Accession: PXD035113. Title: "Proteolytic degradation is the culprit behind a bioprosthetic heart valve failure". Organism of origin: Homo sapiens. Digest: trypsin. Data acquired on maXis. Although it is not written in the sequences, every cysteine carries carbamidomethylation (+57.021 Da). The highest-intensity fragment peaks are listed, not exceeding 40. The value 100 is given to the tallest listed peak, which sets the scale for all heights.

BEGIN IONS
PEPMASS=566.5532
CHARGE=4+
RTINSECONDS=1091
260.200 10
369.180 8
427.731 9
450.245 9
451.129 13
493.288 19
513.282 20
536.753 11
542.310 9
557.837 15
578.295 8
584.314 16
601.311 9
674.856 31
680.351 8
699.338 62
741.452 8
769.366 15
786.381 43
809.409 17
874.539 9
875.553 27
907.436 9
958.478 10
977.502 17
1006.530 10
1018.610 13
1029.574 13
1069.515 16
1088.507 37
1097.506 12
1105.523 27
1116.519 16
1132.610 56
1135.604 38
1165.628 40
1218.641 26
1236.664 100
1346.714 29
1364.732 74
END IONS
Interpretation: LRENADSLQASLRPHADELK
Match confidence: 90%
Alternatives: none close
Modifications: none | Elemental formula: C95H159N31O33 | Intensity explained: 47% | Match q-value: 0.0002 | Protein's organism: Homo sapiens | Observed mass: 2262.184 Da | Order not shown by the fragments: L1-N4, S11-R13, P14-E18, L19-K20
Peak identities: 260.200 y2+, 809.409 y7+, 1165.628 y10+, 1236.664 y11+, 1364.732 y12+, 513.282 b4+, 584.314 b5+, 699.338 b6+, 786.381 b7+, 1218.641 y11-H2O+, 1346.714 y12-H2O+